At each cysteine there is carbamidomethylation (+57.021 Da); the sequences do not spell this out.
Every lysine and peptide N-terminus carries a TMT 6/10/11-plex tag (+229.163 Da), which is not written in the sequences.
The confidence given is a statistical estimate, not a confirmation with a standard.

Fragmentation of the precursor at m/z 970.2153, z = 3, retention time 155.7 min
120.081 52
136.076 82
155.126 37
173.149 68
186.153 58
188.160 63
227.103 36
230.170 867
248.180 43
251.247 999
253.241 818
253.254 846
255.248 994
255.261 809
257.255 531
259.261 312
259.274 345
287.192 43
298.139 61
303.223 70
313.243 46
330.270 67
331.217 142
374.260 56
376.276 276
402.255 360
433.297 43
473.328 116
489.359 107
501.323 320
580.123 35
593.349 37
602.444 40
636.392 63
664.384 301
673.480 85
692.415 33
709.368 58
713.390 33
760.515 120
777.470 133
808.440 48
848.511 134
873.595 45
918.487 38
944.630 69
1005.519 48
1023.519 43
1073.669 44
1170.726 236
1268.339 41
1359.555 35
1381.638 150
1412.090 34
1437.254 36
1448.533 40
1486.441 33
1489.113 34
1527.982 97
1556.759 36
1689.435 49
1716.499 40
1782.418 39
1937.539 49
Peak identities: y1 +K (376.276) | y2 +L (489.359) | y3 +L (602.444) | y4 +A (673.480) | y5 +S (760.515) | y6 +L (873.595) | y7 +A (944.630) | y8 +E (1073.669) | y9 +P (1170.726) | y10 +K (1527.982) | b1 +T (331.217) | b2 +A (402.255) | b3 +V (501.323) | b4 +Y (664.384) | b5 +L (777.470) | b6 +A (848.511) | b10 (1381.638) | b12++ +KP (918.487) | a1 (303.223) | a2 (374.260) | a3 (473.328) | a4 (636.392) | internal PEA (298.139) | imm(Y) (136.076) | tag ion (230.170)
Possible peptides:
1. TAVYLACEEDKPEALSALLK (confidence 99%)
Monoisotopic mass: 2907.6236 Da
Error: +0.2 ppm
Matched intensity: 36%
Bonds covered: 16 of 19
Protein match: Ion transport domain-containing protein (MGAL_10B009015, A0A8B6GIP7)
Taxon: Mytilus galloprovincialis

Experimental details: The sample was sourced from Mytilus galloprovincialis. Experimental condition: material: oocytes; multiplexed conditions: seawater control, DMSO 1.5 M, ethylene glycol 1.5 M, each cryoprotectant with flash freezing or monitored slow freezing; fraction: 5. Proteolysis was carried out with trypsin. Acquired on LTQ Orbitrap Elite.